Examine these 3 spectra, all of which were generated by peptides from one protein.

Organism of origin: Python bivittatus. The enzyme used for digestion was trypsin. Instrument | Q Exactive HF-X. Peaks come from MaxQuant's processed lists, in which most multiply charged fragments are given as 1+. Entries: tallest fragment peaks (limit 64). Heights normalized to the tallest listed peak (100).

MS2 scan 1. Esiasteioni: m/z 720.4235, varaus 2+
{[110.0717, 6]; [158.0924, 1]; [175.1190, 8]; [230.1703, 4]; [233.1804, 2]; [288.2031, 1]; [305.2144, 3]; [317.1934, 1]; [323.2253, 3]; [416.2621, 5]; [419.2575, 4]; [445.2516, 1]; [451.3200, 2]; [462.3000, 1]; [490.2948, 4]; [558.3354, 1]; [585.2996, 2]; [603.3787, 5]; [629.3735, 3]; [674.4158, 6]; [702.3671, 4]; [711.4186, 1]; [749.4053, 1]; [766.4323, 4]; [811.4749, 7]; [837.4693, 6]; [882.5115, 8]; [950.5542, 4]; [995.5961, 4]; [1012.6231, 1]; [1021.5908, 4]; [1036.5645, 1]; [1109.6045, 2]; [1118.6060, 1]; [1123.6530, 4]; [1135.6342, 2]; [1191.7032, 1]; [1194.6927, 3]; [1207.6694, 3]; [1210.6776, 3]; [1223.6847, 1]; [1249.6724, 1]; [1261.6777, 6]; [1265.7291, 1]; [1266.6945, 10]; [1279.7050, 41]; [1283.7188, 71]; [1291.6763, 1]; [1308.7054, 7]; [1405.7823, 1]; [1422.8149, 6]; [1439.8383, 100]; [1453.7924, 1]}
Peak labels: 175.1190 (y1) | 317.1934 (y3) | 445.2516 (y4) | 558.3354 (y5) | 629.3735 (y6) | 766.4323 (y7) | 837.4693 (y8) | 950.5542 (y9) | 1021.5908 (y10) | 419.2575 (b1) | 490.2948 (b2) | 603.3787 (b3) | 674.4158 (b4) | 811.4749 (b5) | 882.5115 (b6) | 995.5961 (b7) | 1123.6530 (b8) | 1194.6927 (b9) | 1265.7291 (b10) | 158.0924 (y1-NH3) | 749.4053 (y7-NH3) | 462.3000 (a2) | 711.4186 (precursor-H2O²⁺) | 1439.8383 (precursor) | 110.0717 (immonium H) | 305.2144 (cleaved tag)
Match: [TMTpro]-NALAHALQAAR - high, 99%

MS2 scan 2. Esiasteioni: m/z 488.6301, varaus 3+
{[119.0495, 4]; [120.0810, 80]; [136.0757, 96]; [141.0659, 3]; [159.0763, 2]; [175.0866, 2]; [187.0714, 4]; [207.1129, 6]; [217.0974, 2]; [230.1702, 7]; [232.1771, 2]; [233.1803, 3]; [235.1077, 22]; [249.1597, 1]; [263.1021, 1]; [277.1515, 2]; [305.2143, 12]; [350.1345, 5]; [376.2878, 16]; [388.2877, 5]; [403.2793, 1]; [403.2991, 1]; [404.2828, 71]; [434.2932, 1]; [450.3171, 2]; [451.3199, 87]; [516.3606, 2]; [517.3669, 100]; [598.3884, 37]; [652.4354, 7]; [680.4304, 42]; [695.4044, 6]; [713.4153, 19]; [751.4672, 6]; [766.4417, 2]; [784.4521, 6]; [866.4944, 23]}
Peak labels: 451.3199 (y1) | 598.3884 (y2) | 713.4153 (y3) | 784.4521 (y4) | 404.2828 (b1) | 517.3669 (b2) | 680.4304 (b3) | 751.4672 (b4) | 866.4944 (b5) | 434.2932 (y1-NH3) | 695.4044 (y3-H2O) | 766.4417 (y4-H2O) | 376.2878 (a1) | 652.4354 (a3) | 159.0763 (internal AD-CO) | 187.0714 (internal AD) | 207.1129 (internal YA-CO) | 235.1077 (internal YA) | 249.1597 (internal IY-CO) | 263.1021 (internal DF) | 277.1515 (internal IY) | 350.1345 (internal YAD) | 120.0810 (immonium F) | 136.0757 (immonium Y) | 305.2143 (cleaved tag)
Match: [TMTpro]-VIYADFK[TMTpro] - high, 99%

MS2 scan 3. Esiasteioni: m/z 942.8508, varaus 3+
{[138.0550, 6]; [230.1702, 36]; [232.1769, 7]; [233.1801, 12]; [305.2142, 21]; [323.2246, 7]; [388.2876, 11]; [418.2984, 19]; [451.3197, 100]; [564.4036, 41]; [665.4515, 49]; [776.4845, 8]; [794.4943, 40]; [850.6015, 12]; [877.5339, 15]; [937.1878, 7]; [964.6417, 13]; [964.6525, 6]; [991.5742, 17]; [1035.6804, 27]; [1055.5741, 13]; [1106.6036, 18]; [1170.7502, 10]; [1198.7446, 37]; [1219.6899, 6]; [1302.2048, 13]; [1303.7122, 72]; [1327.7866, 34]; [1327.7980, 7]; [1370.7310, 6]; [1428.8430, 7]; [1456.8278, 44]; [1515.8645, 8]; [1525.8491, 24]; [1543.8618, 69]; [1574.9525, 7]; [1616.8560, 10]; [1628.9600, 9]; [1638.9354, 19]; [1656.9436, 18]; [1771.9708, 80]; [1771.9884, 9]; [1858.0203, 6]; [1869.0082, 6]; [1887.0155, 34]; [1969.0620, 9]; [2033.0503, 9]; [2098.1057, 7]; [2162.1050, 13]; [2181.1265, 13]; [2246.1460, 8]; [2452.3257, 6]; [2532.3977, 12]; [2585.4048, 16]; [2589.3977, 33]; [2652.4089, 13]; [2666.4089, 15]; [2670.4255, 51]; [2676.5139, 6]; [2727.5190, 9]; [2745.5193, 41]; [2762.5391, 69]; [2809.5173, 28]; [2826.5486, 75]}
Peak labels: 451.3197 (y1) | 564.4036 (y2) | 665.4515 (y3) | 794.4943 (y4) | 1055.5741 (y6) | 418.2984 (b1) | 850.6015 (b2) | 964.6417 (b3) | 1035.6804 (b4) | 1198.7446 (b5) | 1327.7866 (b6) | 1456.8278 (b7) | 1543.8618 (b8) | 1656.9436 (b9) | 1771.9708 (b10) | 2033.0503 (b12) | 2162.1050 (b13) | 776.4845 (y4-H2O) | 877.5339 (y5-CH4SO) | 991.5742 (y6-CH4SO) | 1106.6036 (y7-CH4SO) | 1219.6899 (y8-CH4SO) | 1525.8491 (b8-H2O) | 1638.9354 (b9-H2O) | 1969.0620 (b12-CH4SO) | 2098.1057 (b13-CH4SO) | 1170.7502 (a5) | 1428.8430 (a7) | 1515.8645 (a8) | 1628.9600 (a9) | 2826.5486 (precursor) | 305.2142 (cleaved tag)
Match: [TMTpro]-LK[TMTpro]NAYEESLDNM[Oxidation]ETLK[TMTpro] - high, 99%

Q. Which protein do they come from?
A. Myosin heavy chain, cardiac muscle isoform isoform X3 (LOC103050634, A0A9F2QWV4).